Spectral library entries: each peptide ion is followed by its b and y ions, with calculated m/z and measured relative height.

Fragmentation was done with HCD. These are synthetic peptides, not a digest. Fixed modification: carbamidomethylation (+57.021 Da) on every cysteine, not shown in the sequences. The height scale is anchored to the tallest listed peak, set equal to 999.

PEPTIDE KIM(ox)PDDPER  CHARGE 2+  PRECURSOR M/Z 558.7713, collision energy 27
175.119 100 y1
242.186 50 b2
389.222 120 b3
401.214 999 y3
438.182 110 y7++
494.724 50 y8++
516.241 110 y4
601.301 70 b5
716.328 629 b6
728.321 370 y6
875.356 200 y7
942.424 40 b8
988.440 80 y8

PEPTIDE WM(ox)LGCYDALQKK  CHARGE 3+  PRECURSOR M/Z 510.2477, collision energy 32
147.113 436 y1
258.679 127 y4++
275.208 545 y2
294.197 527 y5++
334.122 527 b2
351.711 145 y6++
403.266 400 y3
433.243 182 y7++
447.206 109 b3
504.228 218 b4
513.258 309 y8++
516.350 527 y4
541.769 872 y9++
587.388 944 y5
598.311 999 y10++
664.258 309 b5
671.828 726 y11++
702.414 872 y6
827.321 54 b6
865.478 418 y7
942.348 54 b7
1013.386 18 b8
1025.508 127 y8
1082.530 454 y9
1195.614 36 y10

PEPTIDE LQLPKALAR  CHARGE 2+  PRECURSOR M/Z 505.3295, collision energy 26
175.119 30 y1
242.150 809 b2
246.156 10 y2
328.216 80 y6++
355.234 210 b3
359.240 10 y3
384.758 290 y7++
430.277 40 y4
448.787 110 y8++
558.372 40 y5
655.425 999 y6
768.509 400 y7
896.568 10 y8